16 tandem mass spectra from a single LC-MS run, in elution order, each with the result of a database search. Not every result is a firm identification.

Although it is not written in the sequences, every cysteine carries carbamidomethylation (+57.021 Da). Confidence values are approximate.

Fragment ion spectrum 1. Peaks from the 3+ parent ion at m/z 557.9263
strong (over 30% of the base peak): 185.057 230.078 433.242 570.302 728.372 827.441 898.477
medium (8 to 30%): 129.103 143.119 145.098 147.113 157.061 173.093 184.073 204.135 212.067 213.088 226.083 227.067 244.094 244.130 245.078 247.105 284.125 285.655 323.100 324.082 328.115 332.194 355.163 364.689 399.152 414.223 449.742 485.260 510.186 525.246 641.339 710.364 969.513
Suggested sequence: NN[Deamidated]QDETAAVSAHTGAGK
Confidence: 0.50
Alternative assignments: N[Deamidated]NQDETAAVSAHTGAGK - 0.45
These differ only in where the modification sits.
Ion assignments (first sequence): 728.37 y8, 230.08 b2, 827.44 y9, 898.48 y10, 433.24 y5, 570.30 y6, 641.34 y7, 364.69 y8++, 129.10 y1-H2O, 332.19 y4, 173.09 internal TA, 245.08 internal DE, 969.51 y11, 212.07 b2-H2O, 414.22 y9++, 244.13 internal TAA, 204.14 y2, 145.10 internal TA-CO, 449.74 y10++, 710.36 y8-H2O, 285.66 y6++, 244.09 internal N[Deamidated]Q, 147.11 y1, 485.26 y11++, 227.07 internal DE-H2O

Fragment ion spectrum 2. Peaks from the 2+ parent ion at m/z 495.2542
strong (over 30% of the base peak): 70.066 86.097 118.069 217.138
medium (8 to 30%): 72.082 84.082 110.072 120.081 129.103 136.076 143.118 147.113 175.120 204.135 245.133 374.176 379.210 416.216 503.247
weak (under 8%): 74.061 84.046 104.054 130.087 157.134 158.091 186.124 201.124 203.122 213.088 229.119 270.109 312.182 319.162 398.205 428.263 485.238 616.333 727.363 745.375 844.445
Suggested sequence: unassigned

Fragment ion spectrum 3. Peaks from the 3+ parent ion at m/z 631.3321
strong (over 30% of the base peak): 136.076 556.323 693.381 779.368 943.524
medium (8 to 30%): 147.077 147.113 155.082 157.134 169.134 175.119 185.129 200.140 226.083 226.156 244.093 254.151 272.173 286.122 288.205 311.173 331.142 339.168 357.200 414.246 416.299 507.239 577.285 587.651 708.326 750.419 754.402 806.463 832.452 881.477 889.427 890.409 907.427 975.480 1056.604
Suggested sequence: MPGVGEHQIHIHPQAAR[Methyl]
Confidence: 0.30
Alternative assignments: none
Ion assignments: 556.32 y5, 693.38 y6, 943.52 y8, 832.45 y15++, 254.15 internal PGV, 806.46 y7, 311.17 internal PGVG, 708.33 b7, 286.12 b3, 587.65 y16+++, 1056.60 y9, 754.40 y13++

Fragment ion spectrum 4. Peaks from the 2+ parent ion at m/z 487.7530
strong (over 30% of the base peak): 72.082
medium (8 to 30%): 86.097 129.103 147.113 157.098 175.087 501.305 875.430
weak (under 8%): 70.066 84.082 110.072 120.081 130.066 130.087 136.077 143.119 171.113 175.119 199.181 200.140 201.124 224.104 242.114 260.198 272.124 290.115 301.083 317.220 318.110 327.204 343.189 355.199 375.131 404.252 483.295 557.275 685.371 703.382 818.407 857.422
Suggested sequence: VGDW[Oxidation]PSGIK
Confidence: 0.90
Alternative assignments: none
Elemental formula: C44H67N11O14; Share of listed intensity explained: 82%; Bond coverage: 8 of 8; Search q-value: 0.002
Ion assignments: 72.08 imm. V, 501.31 y5, 86.10 imm. L/I, 129.10 a2, 875.43 y8, 157.10 b2, 147.11 y1, 703.38 y6, 70.07 imm. P, 84.08 imm. K-NH3, 317.22 y3, 242.11 internal PSG, 355.20 internal PSGI, 130.09 y1-NH3, 272.12 b3, 685.37 y6-H2O, 404.25 y4, 343.19 y6-H2O++, 318.11 internal DW[Oxidation], 290.12 internal DW[Oxidation]-CO, 818.41 y7, 375.13 internal GDW[Oxidation], 171.11 internal GI, 483.30 y5-H2O, 260.20 y2, 143.12 internal GI-CO, 224.10 internal PSG-H2O, 857.42 y8-H2O

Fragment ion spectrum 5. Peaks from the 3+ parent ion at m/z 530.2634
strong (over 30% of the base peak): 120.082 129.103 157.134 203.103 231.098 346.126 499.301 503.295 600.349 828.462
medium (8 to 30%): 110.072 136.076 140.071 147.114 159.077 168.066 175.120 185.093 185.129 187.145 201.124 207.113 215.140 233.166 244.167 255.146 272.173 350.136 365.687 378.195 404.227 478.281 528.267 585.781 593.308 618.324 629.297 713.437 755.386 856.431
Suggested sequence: ALFSDAQTHDVGTGR[Methyl]
Confidence: 0.45
Alternative assignments: none
Ion assignments: 120.08 imm. F, 157.13 a2, 503.30 y5, 856.43 y8, 185.13 b2, 110.07 imm. H, 755.39 y7, 618.32 y6, 629.30 y12++, 404.23 y4, 528.27 y10++, 378.20 y7++, 350.14 internal FSD, 585.78 y11++

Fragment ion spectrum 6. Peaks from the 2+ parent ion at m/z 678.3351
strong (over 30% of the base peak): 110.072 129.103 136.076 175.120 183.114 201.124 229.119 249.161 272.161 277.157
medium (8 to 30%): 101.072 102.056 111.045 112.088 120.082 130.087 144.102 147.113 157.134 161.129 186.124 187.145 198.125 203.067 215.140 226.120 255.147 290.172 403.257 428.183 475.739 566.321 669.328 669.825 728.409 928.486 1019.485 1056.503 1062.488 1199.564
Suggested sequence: LYEAELSANAPR with a sodium ion in place of a proton (+21.982 Da); the site is not settled
Confidence: 0.40
Alternative assignments: none
Ion assignments: 136.08 imm. Y, 249.16 a2, 175.12 y1, 272.16 internal LSA, 277.16 b2, 255.15 y2-NH3, 669.83 parent-NH3++, 112.09 imm. R-NH3, 669.33 parent-H2O++, 102.06 imm. E, 428.18 b3, 1062.49 y10-NH3, 728.41 y7, 928.49 y9

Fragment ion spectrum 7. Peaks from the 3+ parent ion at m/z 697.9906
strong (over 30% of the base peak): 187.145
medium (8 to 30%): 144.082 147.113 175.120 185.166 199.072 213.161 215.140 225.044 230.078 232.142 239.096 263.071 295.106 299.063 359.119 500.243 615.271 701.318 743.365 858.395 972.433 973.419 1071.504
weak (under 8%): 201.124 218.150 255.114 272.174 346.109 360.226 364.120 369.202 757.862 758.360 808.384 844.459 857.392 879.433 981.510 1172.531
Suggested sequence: TLM[Oxidation]DTIN[Deamidated]NTVNDKDMHGR
Confidence: 0.50
Alternative assignments: TLM[Oxidation]DTINN[Deamidated]TVNDKDMHGR - 0.40; TLM[Oxidation]DTINNTVN[Deamidated]DKDMHGR - 0.10
These differ only in where the modification sits.
Ion assignments (first sequence): 187.15 a2, 215.14 b2, 175.12 y1, 500.24 y4, 263.07 internal M[Oxidation]D, 743.37 y6, 615.27 y5, 232.14 y2, 972.43 y8, 858.40 y7, 701.32 y12++, 230.08 internal N[Deamidated]N, 1071.50 y9, 857.39 y15-NH3++, 369.20 y3, 201.12 internal TV, 346.11 internal M[Oxidation]DT-H2O, 364.12 internal M[Oxidation]DT, 808.38 y14++, 758.36 y13++ iso1, 757.86 y13++

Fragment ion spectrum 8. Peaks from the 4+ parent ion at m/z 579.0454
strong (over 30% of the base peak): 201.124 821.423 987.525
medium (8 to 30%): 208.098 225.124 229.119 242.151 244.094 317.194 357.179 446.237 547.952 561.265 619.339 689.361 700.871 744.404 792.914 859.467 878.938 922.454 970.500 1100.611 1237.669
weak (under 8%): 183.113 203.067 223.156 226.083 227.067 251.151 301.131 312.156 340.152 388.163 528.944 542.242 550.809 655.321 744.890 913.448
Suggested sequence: LQDISDGPSYHIQGLKDEQR[Methyl]
Confidence: 0.70
Alternative assignments: LQDISDGPSYHIQGLKDE[Methyl]QR - 0.20
These differ only in where the modification sits.
Ion assignments (first sequence): 201.12 internal IS, 821.42 y14++, 987.53 y8, 317.19 y2, 859.47 y7, 1100.61 y9, 446.24 y3, 242.15 b2, 922.45 y16++, 619.34 y10++, 357.18 b3, 561.27 y4, 229.12 internal DI, 225.12 b2-NH3, 244.09 internal QD, 1237.67 y10, 792.91 y13++, 689.36 y5, 700.87 y11++, 878.94 y15++, 547.95 y14+++, 970.50 y8-NH3, 203.07 internal SD, 223.16 internal HI-CO, 340.15 b3-NH3, 251.15 internal HI, 528.94 y13+++, 301.13 internal YH, 388.16 internal SYH, 913.45 y16-H2O++, 550.81 y9++, 183.11 internal IS-H2O

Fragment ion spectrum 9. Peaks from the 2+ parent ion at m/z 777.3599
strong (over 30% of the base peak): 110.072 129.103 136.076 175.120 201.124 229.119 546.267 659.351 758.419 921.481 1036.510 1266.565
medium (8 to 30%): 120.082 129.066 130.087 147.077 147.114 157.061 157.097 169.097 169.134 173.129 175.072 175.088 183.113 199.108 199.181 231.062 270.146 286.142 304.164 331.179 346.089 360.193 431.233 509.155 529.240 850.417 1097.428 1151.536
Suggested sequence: SSIDDDYVLNQT[Formyl]R
Confidence: 0.90
Alternative assignments: none
Elemental formula: C64H100N18O27; Share of listed intensity explained: 66%; Bond coverage: 10 of 12; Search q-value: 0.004
Ion assignments: 659.35 y5, 758.42 y6, 136.08 imm. Y, 1266.57 y10, 921.48 y7, 175.12 y1, 201.12 internal SI, 546.27 y4, 229.12 internal ID, 1036.51 y8, 270.15 b3-H2O, 1151.54 y9, 173.13 internal SI-CO, 175.07 b2, 147.08 a2, 346.09 internal DDD, 509.16 internal DDDY, 529.24 y4-NH3, 183.11 internal SI-H2O, 157.06 b2-H2O, 231.06 internal DD, 304.16 y2

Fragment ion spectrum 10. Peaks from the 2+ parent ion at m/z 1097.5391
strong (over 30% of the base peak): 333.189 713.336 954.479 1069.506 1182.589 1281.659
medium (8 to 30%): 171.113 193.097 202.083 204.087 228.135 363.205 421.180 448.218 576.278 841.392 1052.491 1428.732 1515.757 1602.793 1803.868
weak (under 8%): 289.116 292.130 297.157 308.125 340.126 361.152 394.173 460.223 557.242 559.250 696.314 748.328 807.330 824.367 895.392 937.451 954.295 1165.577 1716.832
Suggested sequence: VAGYSNSSFVIDLQHQDGSR[Methyl]
Confidence: 0.85
Alternative assignments: none
Elemental formula: C94H144N28O33; Share of listed intensity explained: 86%; Bond coverage: 16 of 19; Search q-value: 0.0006
Ion assignments: 333.19 y3, 954.48 y8, 1182.59 y10, 1069.51 y9, 1281.66 y11, 713.34 y6, 1515.76 y13, 228.14 b3, 1428.73 y12, 841.39 y7, 576.28 y5, 171.11 b2, 448.22 y4, 1803.87 y16, 1602.79 y14, 202.08 internal SN, 824.37 y7-NH3, 289.12 internal SNS, 696.31 y6-NH3, 1716.83 y15, 308.13 internal GYS, 460.22 b5-H2O, 895.39 b9-H2O, 937.45 y8-NH3, 292.13 internal AGY, 559.25 y5-NH3, 748.33 b8-H2O

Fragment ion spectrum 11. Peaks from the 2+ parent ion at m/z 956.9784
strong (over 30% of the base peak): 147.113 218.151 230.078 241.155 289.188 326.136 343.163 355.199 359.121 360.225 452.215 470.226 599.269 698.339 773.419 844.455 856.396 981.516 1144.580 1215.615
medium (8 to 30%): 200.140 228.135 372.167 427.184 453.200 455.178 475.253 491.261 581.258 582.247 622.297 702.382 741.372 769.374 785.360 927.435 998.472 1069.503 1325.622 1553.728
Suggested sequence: [Formyl]-VLNDEVAYHAANIDAAAK
Confidence: 0.85
Alternative assignments: none
Elemental formula: C83H129N23O29; Share of listed intensity explained: 86%; Bond coverage: 16 of 17; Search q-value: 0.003
Ion assignments: 241.16 b2, 599.27 b5, 470.23 b4, 218.15 y2, 981.52 y10, 360.23 y4, 147.11 y1, 844.46 y9, 698.34 b6, 1215.62 y12, 773.42 y8, 289.19 y3, 359.12 internal NDE, 230.08 internal ND, 355.20 b3, 1144.58 y11, 343.16 internal LND, 452.22 b4-H2O, 475.25 y5, 582.25 b5-NH3, 769.37 b7, 228.14 internal LN, 1069.50 b9, 581.26 b5-H2O, 372.17 internal AYH, 702.38 y7, 200.14 y2-H2O, 491.26 y10++, 1325.62 b12, 453.20 b4-NH3, 1553.73 b14

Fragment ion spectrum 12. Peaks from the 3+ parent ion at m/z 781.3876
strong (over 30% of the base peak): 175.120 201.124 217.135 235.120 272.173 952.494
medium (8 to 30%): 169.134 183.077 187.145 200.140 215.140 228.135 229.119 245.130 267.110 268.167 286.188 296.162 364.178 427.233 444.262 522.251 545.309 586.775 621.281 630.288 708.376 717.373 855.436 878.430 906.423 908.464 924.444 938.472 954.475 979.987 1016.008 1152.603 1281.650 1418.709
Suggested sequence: HPFWEQVHESLPFYTPTGR[Methyl]
Confidence: 0.40
Alternative assignments: HPFWEQVHESIPFYTPTGR[Methyl] - 0.40
I/L variants: identical fragment masses.
Ion assignments (first sequence): 952.49 y8, 235.12 b2, 201.12 internal SL, 217.14 internal PF-CO, 245.13 internal PF, 630.29 b10-H2O++, 364.18 b3-H2O, 708.38 y6, 906.42 b7-H2O, 1152.60 y10, 855.44 y7, 924.44 b7, 444.26 y4, 427.23 y4-NH3, 1281.65 y11, 586.78 b9-H2O++, 522.25 b8-H2O++, 545.31 y5, 267.11 internal HE, 228.14 internal QV, 200.14 internal QV-CO, 1418.71 y12

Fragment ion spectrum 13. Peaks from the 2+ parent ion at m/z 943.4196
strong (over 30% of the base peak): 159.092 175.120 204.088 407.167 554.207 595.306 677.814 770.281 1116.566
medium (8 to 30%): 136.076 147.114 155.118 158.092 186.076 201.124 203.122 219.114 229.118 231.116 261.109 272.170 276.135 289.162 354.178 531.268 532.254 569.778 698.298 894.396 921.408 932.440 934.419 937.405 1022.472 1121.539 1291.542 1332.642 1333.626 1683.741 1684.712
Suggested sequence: VMWDTDAIHAEAFAMR and a sodium ion in place of a proton (+21.982 Da), position not fixed by the fragments
Confidence: 0.40
Alternative assignments: none
Ion assignments: 175.12 y1, 770.28 b6, 1116.57 y10, 554.21 b4, 159.09 imm. W, 595.31 y5, 203.12 a2, 934.42 parent-H2O++, 1332.64 y12, 219.11 internal AF, 932.44 y8, 1291.54 b11, 158.09 y1-NH3, 231.12 b2

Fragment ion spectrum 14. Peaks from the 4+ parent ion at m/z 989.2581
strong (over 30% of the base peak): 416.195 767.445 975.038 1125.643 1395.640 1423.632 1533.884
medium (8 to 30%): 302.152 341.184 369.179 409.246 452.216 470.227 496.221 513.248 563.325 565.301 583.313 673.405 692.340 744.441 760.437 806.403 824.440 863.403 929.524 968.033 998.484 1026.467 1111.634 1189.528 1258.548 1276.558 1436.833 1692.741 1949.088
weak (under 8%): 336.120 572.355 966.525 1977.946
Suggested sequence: TRAEYANGYYSFPGDVTLPGFNPPTIPVGGAATGTR[Methyl]PK
Confidence: 0.35
Alternative assignments: none
Ion assignments: 1125.64 y12, 767.45 y16++, 975.04 y20++, 1423.63 b12, 1533.88 y16, 1395.64 a12, 416.20 internal PGFN, 1026.47 b9, 929.52 y10, 1436.83 y15, 369.18 internal PGDV, 563.33 y12++, 1258.55 b11-H2O, 863.40 b8, 1276.56 b11, 409.25 internal PPTI, 1189.53 b10, 1949.09 y20, 583.31 internal PGDVTL, 513.25 internal PGFNP, 470.23 internal PGDVT, 1692.74 b15, 302.15 b5-H2O++, 692.34 b6, 673.41 y6, 744.44 y7, 572.36 y5, 966.53 y20-NH3++

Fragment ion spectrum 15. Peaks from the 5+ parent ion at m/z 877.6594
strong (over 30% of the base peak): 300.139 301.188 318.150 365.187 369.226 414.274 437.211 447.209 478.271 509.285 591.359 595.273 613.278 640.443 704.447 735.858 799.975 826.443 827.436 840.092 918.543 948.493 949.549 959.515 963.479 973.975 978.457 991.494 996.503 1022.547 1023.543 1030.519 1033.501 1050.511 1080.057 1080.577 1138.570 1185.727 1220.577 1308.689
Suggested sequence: VMSFKPGETQDLHISEFLVDKDVSEIKDFQDVLIIAM[Oxidation]K with an M+3 precursor
Confidence: 0.90
Alternative assignments: none
Elemental formula: C197H314N46O62S2; Share of listed intensity explained: 44%; Bond coverage: 12 of 37; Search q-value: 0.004
Ion assignments: 365.19 y3, 478.27 y4, 591.36 y5, 318.15 b3, 973.98 b17++, 301.19 y3-CH4SO, 735.86 b13++, 918.54 y8, 704.45 y6, 640.44 y6-CH4SO, 1308.69 y11, 300.14 b3-H2O, 1220.58 b11, 414.27 y4-CH4SO, 1080.06 b19++, 1030.52 b18++, 447.21 b4-H2O

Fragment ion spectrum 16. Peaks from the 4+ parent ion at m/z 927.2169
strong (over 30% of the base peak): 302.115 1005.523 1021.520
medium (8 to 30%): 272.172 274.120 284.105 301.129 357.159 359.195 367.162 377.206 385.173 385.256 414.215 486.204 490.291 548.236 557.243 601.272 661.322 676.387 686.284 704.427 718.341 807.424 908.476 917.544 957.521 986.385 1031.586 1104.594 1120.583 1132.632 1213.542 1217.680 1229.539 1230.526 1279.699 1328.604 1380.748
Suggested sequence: YLNIHYM[Oxidation]DYVEALGALGPGTEYIVPTMYQPIR with an M+2 precursor
Confidence: 0.85
Alternative assignments: none
Elemental formula: C171H255N39O49S2; Share of listed intensity explained: 42%; Bond coverage: 10 of 31; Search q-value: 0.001
Ion assignments: 1005.52 y8, 1104.59 y9, 676.39 y5, 385.26 y3, 908.48 y7, 385.17 internal PGTE, 548.24 internal PGTEY, 1217.68 y10, 807.42 y6, 414.22 internal IHY, 1380.75 y11, 1229.54 b9, 1328.60 b10, 661.32 internal PGTEYI

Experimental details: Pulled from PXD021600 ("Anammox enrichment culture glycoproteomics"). Species listed for the study: Candidatus Kuenenia stuttgartensis and Candidatus Brocadia sapporoensis. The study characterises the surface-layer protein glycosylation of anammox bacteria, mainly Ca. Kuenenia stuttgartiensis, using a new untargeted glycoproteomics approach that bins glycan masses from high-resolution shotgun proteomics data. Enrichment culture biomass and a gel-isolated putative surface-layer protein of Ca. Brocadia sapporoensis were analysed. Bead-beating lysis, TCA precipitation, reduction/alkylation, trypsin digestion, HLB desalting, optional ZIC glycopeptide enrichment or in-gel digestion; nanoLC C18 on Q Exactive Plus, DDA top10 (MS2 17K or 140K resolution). Sample details: material: enrichment culture biomass. Proteins were digested with trypsin. The experiment used HCD for fragmentation.